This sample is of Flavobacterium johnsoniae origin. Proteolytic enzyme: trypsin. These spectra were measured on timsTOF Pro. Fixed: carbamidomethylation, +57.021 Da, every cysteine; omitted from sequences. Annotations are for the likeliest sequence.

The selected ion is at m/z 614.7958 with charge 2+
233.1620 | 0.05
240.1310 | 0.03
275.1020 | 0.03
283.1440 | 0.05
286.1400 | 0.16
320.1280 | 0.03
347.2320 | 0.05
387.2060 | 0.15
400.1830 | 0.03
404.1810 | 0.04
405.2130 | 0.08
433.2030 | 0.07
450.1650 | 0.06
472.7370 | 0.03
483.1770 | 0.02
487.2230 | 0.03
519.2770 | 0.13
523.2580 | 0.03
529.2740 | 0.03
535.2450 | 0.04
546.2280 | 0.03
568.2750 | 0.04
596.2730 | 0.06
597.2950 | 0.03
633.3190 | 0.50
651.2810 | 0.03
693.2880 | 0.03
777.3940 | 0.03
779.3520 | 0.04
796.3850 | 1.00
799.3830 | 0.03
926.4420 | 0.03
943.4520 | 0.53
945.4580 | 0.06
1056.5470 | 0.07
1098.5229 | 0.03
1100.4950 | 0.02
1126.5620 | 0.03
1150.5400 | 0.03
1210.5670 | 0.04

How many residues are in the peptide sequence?
The peptide has 11 residues.

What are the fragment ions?
347.2320 y3, 519.2770 y5, 633.3190 y6, 796.3850 y7, 943.4520 y8, 1056.5470 y9, 286.1400 b3, 433.2030 b4, 596.2730 b5, 779.3520 y7-NH3, 693.2880 b6-NH3, 405.2130 a4, 568.2750 a5, 400.1830 int NGDI, 450.1650 int YNGD

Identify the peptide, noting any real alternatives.
* GDLFYNGDISK: 99%

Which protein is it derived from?
Starch-binding associating with outer membrane (SAMN05444388_10230, A0A1M5IBU1), residues 191 to 201.

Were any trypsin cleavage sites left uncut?
The peptide contains none.

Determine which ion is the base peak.
m/z 796.3850: y7, the last 7 residues (YNGDISK), charge 1+.